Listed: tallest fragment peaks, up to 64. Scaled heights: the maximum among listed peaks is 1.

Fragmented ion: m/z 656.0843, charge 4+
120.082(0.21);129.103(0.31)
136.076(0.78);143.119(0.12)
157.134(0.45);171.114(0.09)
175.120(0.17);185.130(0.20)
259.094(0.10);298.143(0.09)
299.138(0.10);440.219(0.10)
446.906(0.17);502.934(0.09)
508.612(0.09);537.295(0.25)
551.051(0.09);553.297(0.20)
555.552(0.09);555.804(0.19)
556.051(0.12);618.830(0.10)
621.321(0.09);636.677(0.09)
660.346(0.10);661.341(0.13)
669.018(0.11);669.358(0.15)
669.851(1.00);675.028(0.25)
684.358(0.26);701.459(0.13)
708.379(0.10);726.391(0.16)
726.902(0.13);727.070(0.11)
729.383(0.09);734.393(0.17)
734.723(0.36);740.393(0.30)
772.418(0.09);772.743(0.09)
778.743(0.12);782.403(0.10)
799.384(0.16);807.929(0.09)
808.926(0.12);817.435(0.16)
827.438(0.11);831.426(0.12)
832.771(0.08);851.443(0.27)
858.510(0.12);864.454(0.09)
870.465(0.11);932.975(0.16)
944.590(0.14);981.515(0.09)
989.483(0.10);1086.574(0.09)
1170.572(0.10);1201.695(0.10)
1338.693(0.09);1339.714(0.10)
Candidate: LGIGFDGPYSYLPNSLKDFPHQR (99%)
Mods: none | Elemental formula: C122H177N31O34 | Calculated mass: 2620.3074 Da | Mass error: +0.3 ppm | Bonds covered: 12 of 22 | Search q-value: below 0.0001 | Order taken from the database: L1-G2, I3-G7, N14-K17, P20-Q22
What each peak is:
- 175.120: y1
- 537.295: y4
- 684.358: y5
- 799.384: y6
- 621.321: y10^2+
- 1338.693: y11
- 669.851: y11^2+
- 446.906: y11^3+
- 726.391: y12^2+
- 807.929: y13^2+
- 851.443: y14^2+
- 932.975: y15^2+
- 981.515: y16^2+
- 171.114: b2
- 660.346: b7
- 661.341: y11-17^2+
- 989.483: b10-18
- 143.119: a2
- 299.138: int. PNS
- 120.082: imm F
- 136.076: imm Y

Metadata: The sample was obtained from Desulfofundulus sp. TPOSR. The sample: strain: TPOSR (DSM 110707); genome: GCF_011393055.1; material: cells; treatment: lactate (20 mM) as electron donor; time: mid-exponential phase. The digestion used trypsin. Run on Orbitrap Exploris 480, fragmented with HCD.